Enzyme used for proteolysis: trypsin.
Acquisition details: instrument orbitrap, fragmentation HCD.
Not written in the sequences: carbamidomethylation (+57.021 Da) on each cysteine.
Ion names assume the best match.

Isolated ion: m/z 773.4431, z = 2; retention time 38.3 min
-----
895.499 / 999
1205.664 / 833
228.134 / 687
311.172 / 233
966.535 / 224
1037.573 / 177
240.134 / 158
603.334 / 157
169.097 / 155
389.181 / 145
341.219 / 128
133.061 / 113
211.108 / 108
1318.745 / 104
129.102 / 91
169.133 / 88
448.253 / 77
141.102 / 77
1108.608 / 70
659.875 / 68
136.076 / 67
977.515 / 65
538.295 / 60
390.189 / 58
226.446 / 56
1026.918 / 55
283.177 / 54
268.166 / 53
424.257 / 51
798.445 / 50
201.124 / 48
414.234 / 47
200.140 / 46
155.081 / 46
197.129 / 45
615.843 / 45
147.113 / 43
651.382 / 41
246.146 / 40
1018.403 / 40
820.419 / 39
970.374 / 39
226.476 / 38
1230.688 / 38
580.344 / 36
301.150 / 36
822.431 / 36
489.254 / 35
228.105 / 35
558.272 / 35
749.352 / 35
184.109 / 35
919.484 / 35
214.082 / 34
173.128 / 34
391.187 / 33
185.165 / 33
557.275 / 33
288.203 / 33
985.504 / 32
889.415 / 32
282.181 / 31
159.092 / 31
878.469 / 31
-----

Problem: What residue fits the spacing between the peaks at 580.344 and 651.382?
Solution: Gap of 71.038 observed, consistent with residue mass 71.037 for alanine (A).

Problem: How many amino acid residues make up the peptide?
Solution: Residue count: 15.

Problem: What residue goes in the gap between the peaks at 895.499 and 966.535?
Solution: The observed gap, 71.036, agrees with the residue mass of alanine (A), 71.037.

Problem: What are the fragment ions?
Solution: 288.203 [y2 +LR], 798.445 [y7], 895.499 [y8 +P], 448.253 [y8 2+], 966.535 [y9 +A], 1037.573 [y10 +A], 1108.608 [y11 +A], 1205.664 [y12 +P], 603.334 [y12 2+], 1318.745 [y13 +L], 659.875 [y13 2+], 228.134 [b2 +VQ], 341.219 [b3 +L], 580.344 [b6 +PAA], 651.382 [b7 +A], 878.469 [y8-NH3], 211.108 [b2-NH3], 200.140 [a2], 141.102 [int PA-CO], 155.081 [int PG], 169.097 [int PA], 169.133 [int PV-CO], 197.129 [int PV], 240.134 [int PAA], 282.181 [int LPA], 311.172 [int PAAA]

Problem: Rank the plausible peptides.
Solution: VQLPAAAPGPVQELR [99%]

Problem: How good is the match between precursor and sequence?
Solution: Computed m/z 773.4410, giving +2.7 ppm error.

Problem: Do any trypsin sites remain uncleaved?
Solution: No.

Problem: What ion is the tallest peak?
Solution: The peak at m/z 895.499 belongs to y8, i.e. the last 8 residues (PGPVQELR), charge 1+.